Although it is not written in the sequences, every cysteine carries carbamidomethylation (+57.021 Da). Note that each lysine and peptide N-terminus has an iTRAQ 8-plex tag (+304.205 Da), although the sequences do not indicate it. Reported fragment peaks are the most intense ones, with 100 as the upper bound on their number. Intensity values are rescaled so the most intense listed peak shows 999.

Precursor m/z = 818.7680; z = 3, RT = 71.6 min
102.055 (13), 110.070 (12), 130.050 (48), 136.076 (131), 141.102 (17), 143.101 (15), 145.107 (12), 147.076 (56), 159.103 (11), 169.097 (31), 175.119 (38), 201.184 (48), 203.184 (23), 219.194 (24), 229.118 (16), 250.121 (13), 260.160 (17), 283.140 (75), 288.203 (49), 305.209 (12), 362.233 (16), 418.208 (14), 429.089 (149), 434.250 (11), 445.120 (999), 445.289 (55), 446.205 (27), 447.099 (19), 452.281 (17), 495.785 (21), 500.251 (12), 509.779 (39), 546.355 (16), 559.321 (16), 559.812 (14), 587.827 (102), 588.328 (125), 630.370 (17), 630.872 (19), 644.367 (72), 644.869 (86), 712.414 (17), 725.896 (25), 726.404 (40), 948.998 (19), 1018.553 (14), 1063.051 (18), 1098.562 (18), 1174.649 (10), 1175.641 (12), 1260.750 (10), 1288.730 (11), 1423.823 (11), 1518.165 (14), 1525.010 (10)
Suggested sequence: GRLDSGQVGLYPANYVEAIQ
Confidence: 90%
Molecular formula: C102[13C]7H172N29[15N]O34 | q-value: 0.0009 | Protein match: Protein kinase C and casein kinase substrate in neurons 2 protein (Pacsin2, Q9QY17) | Observed mass: 2453.282 Da | Order taken from the database: R2-Q7, V8-G9, P12-A18
Peak assignments:
- 102.055: Imm-E
- 130.050: y1-NH3
- 136.076: Imm-Y
- 147.076: y1
- 260.160: y2
- 305.209: cleaved tag
- 362.233: b1
- 509.779: b7^2
- 587.827: b9^2
- 588.328: b9^2 isotope
- 644.367: b10^2
- 644.869: b10^2 isotope
- 725.896: b11^2
- 726.404: b11^2 isotope
- 1018.553: b7
- 1174.649: b9
- 1175.641: b9 isotope

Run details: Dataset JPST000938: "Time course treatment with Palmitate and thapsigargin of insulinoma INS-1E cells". The sample comes from Rattus rattus. Recorded for this sample: material: INS-1E insulinoma cells; strain: INS-1E. Protease used: trypsin. Data were collected with HCD fragmentation on LTQ Orbitrap Velos.